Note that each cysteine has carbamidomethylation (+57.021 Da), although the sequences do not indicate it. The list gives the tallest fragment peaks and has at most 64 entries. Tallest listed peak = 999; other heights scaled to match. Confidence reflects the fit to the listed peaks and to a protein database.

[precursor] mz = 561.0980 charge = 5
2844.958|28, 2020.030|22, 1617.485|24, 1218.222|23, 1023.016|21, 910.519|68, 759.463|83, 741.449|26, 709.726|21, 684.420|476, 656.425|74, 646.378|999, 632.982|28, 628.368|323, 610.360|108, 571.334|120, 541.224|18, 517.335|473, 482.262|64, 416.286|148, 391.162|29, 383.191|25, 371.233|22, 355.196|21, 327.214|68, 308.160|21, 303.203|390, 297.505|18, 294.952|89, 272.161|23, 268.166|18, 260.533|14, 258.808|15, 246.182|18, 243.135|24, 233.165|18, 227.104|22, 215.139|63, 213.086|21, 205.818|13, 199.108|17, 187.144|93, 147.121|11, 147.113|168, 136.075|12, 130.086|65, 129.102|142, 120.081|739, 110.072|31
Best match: GLRPFIPEKDSQHFENFLETIGVK
Reliability: 0.90
Alternatives: none
Mods: none; Elemental formula: C129H197N33O37; Intensity explained: 88%; From protein: Cerebral cavernous malformations 2 protein (CCM2, Q9BSQ5); Protein's organism: Homo sapiens; Order not fixed by the main ion series: G1-R3, P4-F5, P7-E8, K9-F17
Annotated peaks: y1+ = 147.113 | y2+ = 246.182 | y3+ = 303.203 | y4+ = 416.286 | y5+ = 517.335 | y6+ = 646.378 | y7+ = 759.463 | b3+ = 327.214 | b5+ = 571.334 | b6+ = 684.420 | b8+ = 910.519 | y1-H2O+ = 129.102 | y1-NH3+ = 130.086 | y6-H2O+ = 628.368 | y7-H2O+ = 741.449 | y7-H2O++ = 371.233 | a6+ = 656.425 | internal-TI-CO = 187.144 | internal-PE-CO = 199.108 | internal-TI = 215.139 | internal-PE = 227.104 | internal-LE = 243.135 | internal-TIG = 272.161 | internal-PEK = 355.196 | internal-FEN = 391.162 | H immonium = 110.072 | F immonium = 120.081

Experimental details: The sample originates from Homo sapiens. For these spectra the fragmentation method was HCD.